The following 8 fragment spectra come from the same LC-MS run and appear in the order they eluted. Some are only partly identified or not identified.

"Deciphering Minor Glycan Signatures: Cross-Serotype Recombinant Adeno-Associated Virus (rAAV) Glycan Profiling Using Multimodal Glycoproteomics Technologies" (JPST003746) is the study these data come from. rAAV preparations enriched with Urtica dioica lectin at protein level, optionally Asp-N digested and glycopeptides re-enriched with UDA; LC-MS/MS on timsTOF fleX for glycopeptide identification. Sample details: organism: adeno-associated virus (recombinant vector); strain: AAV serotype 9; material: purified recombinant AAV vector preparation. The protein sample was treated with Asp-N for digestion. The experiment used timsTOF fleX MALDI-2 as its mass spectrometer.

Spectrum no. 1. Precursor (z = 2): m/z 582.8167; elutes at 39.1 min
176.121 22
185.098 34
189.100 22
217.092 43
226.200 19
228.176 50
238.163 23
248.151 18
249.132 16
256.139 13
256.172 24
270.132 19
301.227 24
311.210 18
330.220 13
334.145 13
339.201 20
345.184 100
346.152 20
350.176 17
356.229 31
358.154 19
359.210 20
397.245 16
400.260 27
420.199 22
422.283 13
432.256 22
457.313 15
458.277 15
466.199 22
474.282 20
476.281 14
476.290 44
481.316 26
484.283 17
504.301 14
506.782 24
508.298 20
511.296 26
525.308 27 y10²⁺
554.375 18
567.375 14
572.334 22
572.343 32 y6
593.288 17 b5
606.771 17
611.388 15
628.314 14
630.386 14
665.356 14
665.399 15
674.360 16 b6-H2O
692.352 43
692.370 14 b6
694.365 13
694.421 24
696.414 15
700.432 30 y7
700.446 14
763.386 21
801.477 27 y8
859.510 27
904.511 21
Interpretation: DTFTKVKPSAA [moderate, 70%]; alternatively something else [very weak, 30%]
Neutral mass: 1163.619 Da

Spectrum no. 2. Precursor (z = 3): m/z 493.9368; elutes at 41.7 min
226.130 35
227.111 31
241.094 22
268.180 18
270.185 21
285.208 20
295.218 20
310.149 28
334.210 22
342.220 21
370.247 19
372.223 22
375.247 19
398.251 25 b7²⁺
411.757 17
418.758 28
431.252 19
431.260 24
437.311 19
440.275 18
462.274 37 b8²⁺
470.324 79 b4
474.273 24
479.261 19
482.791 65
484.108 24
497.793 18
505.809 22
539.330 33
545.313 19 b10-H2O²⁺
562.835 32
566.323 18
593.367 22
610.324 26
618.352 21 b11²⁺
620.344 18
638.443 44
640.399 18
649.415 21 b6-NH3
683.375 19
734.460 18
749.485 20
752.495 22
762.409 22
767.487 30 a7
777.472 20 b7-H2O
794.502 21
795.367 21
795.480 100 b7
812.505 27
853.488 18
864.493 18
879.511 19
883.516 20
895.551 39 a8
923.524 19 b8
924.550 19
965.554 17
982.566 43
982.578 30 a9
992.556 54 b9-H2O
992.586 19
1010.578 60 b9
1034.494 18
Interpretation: GKKRPVEQSPQEP [moderate, 75%]; alternatively something else [very weak, 25%]
Neutral mass: 1478.789 Da

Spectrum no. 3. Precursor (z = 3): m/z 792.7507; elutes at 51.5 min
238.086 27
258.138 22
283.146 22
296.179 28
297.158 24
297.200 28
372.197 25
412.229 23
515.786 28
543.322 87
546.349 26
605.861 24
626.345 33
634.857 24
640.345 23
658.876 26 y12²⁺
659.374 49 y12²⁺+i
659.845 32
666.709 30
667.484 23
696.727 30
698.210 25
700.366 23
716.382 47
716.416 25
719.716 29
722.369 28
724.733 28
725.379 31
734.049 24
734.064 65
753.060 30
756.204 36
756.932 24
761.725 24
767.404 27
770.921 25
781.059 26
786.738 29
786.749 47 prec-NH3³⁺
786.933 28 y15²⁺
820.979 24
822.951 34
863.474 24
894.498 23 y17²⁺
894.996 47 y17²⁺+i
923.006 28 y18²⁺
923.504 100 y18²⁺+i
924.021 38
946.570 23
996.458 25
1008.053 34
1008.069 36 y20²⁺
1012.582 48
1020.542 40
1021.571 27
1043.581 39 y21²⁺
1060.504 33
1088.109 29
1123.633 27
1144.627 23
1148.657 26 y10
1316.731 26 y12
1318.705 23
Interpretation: DSSAGIGKSGAQPAKKRLNFGQTG selected as M+1 [strong, 90%]
Formula: C100H167N33O34
Neutral mass: 2375.230 Da (M+1 peak)

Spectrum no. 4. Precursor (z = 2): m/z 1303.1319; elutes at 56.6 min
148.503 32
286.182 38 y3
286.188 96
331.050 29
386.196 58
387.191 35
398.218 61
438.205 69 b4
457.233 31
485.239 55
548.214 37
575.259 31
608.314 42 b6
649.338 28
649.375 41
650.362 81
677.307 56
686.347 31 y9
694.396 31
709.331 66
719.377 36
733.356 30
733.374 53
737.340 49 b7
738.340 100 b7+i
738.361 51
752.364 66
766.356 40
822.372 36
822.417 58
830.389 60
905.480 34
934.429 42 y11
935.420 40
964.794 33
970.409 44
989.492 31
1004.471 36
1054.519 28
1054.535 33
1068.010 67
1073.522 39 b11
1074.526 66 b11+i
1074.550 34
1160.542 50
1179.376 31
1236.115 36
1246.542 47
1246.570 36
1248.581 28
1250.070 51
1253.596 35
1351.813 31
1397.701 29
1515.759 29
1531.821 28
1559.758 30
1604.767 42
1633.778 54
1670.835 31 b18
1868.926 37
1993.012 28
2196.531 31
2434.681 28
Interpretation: DPQPIGEPPAAPSGVGSLTM[+15.9949]ASGGGAPVA selected as M+1 [moderate, 70%]; alternatively something else [very weak, 30%]
Neutral mass: 2604.249 Da (M+1 peak)

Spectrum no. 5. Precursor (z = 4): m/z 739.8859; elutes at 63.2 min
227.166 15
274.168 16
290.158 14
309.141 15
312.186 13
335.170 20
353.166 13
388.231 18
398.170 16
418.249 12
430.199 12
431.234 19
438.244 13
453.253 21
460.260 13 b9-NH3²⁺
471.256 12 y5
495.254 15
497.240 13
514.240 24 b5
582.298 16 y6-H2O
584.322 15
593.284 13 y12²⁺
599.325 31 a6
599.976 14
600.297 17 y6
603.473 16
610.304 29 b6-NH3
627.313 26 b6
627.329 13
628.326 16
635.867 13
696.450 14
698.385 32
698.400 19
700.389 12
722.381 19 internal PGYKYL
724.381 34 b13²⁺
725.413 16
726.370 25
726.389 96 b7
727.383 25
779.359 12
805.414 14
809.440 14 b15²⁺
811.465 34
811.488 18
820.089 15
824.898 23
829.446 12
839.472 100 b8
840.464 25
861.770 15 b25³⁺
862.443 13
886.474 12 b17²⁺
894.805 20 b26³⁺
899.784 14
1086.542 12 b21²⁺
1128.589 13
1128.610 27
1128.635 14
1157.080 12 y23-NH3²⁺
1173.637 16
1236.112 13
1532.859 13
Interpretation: DNARGLVLPGYKYLGPGN[+0.9840]GLDKGEPVNAA [moderate, 70%]; alternatively DNARGLVLPGYKYLGPGNGLDKGEPVNAA selected as M+1 [very weak, 5%]; alternatively something else [very weak, 25%]
Either deamidation, or the instrument picked a heavier isotope.
Neutral mass: 2955.514 Da

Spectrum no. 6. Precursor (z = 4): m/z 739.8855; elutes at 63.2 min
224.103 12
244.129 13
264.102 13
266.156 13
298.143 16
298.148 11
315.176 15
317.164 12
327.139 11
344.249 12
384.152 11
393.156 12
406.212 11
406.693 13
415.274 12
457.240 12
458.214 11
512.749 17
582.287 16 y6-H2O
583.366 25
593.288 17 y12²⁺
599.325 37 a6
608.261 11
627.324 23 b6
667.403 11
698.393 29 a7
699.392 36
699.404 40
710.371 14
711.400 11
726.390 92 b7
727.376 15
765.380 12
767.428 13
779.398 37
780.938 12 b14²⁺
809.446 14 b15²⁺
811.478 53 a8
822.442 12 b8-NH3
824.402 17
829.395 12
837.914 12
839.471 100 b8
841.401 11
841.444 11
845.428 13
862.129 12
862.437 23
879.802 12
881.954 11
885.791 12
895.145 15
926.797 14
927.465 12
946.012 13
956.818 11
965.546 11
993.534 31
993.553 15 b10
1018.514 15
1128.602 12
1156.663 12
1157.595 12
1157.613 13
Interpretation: DNARGLVLPGYKYLGPGN[+0.9840]GLDKGEPVNAA [moderate, 75%]; alternatively DNARGLVLPGYKYLGPGNGLDKGEPVN[+0.9840]AA [very weak, 5%]; alternatively something else [very weak, 20%]
Neutral mass: 2955.513 Da

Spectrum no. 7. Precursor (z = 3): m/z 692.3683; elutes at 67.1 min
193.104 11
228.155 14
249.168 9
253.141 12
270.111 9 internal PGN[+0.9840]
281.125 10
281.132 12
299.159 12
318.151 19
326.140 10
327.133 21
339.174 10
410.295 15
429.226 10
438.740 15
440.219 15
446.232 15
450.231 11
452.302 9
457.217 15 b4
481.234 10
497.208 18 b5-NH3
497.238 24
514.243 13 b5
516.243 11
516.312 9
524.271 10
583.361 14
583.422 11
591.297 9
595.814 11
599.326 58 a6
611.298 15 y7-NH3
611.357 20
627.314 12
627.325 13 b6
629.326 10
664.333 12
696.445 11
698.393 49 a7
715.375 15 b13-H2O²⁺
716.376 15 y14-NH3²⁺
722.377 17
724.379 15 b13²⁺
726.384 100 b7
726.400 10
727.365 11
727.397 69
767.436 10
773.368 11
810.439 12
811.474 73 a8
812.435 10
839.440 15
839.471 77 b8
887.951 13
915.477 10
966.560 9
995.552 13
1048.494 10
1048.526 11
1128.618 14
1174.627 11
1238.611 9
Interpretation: DNARGLVLPGYKYLGPGN[+0.9840]GL [moderate, 80%]; alternatively something else [very weak, 20%]
Neutral mass: 2074.083 Da

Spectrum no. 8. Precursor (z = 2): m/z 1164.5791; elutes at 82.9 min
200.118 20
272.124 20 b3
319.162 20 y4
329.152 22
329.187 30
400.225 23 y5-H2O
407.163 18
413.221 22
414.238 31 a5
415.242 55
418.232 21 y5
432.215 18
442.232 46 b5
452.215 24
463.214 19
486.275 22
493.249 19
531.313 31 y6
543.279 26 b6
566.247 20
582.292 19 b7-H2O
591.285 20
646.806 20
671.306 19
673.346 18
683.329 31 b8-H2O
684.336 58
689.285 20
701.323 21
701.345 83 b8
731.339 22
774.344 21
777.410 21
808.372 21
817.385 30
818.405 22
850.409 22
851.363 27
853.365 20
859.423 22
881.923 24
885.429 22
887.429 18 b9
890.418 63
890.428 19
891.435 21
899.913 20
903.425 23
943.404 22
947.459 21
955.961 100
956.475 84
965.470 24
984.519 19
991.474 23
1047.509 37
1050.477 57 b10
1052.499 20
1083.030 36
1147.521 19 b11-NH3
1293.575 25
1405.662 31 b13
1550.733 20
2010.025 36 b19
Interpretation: AEAGITGTWYNQLGSTFIVTAGA [strong, 90%]
Formula: C105H158N26O34
Neutral mass: 2327.144 Da